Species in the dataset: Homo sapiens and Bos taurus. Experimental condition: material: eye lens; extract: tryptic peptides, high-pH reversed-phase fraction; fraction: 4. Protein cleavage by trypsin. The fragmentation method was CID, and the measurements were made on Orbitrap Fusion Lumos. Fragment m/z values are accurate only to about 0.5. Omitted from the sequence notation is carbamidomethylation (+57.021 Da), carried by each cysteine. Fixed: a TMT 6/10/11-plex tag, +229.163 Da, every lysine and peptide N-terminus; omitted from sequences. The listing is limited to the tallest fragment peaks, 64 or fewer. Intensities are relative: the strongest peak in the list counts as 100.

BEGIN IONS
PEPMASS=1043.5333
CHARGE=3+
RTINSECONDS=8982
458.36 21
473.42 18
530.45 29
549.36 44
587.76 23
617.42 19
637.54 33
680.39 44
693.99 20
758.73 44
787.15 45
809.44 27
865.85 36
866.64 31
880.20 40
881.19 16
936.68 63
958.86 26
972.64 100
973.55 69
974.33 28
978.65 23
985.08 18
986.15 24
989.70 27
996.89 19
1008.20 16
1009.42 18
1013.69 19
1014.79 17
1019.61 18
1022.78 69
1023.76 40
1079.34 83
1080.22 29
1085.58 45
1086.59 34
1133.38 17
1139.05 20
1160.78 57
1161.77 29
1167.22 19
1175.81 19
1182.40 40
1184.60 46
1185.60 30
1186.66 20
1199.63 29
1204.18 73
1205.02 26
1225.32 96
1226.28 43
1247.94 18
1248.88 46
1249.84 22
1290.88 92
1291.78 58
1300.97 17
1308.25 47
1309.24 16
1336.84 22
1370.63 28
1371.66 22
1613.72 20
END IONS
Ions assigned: {"549.36": "y4", "680.39": "y5 +M", "809.44": "y6 +E", "1085.58": "y8 +LY", "1184.60": "y9 +V", "1370.63": "y10 +W", "1613.72": "y12 +GW", "458.36": "b2 +LN(+0.98)", "637.54": "b9^2", "693.99": "b10^2 +L", "758.73": "b11^2 +E", "787.15": "b12^2 +G", "880.20": "b13^2 +W", "1022.78": "b15^2 +WV", "1079.34": "b16^2 +L", "1160.78": "b17^2 +Y", "1225.32": "b18^2 +E", "1290.88": "b19^2 +M", "1019.61": "b7-H2O", "1013.69": "b15-H2O^2", "1086.59": "y8+i", "1185.60": "y9+i", "1371.66": "y10+i"}
Possible peptides:
1) LN(+0.98)ELHSLHVLEGWWVLYEMPNYR, probability 85%
Modifications: deamidation on N2
Chemical formula: C144[13C]4H215N34[15N]O38S
Monoisotopic mass: 3127.5793 Da
Mass error: -0.4 ppm
Matched intensity: 43%
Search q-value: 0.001
Source protein: Crystallin, gamma A (CRYGA, A0A452DIQ3)
Species: Bos taurus
Measured neutral mass: 3127.578 Da